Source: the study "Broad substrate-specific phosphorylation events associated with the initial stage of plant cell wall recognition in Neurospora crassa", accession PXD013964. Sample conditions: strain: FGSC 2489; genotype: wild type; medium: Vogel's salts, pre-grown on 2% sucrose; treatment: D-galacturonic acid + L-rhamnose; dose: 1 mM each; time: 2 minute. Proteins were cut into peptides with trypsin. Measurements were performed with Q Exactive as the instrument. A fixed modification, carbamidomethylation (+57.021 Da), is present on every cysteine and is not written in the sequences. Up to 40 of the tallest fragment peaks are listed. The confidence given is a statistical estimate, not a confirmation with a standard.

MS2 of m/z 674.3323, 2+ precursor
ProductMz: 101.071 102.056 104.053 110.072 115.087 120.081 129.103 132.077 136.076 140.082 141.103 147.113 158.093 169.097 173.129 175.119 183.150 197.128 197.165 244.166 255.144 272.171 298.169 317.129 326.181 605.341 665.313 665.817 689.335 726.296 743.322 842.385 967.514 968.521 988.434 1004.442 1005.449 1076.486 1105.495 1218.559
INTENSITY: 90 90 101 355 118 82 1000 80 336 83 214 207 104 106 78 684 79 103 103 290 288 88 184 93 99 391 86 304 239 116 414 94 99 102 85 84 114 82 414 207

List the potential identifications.
RWNNGDVYAPR
Chance of being right: 0.99

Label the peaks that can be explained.
y1 = 175.119, b6 = 743.322, y5 = 605.341, imm. Y = 136.076, precursor-NH3²⁺ = 665.817, y2-NH3 = 255.144, internal-AP-CO = 141.103, b6-NH3 = 726.296, b8 = 1005.449, internal-AP = 169.097, y1-NH3 = 158.093, y3-NH3 = 326.181, b7 = 842.385, y2 = 272.171, precursor-H2O²⁺ = 665.313, b8-NH3 = 988.434, b9 = 1076.486

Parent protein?
Small ribosomal subunit protein bS18m (rsm18, Q1K8E0), residues 128 to 138.

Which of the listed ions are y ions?
y1, y2 and y5.

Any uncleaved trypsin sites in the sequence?
1; cleavage was missed after R1.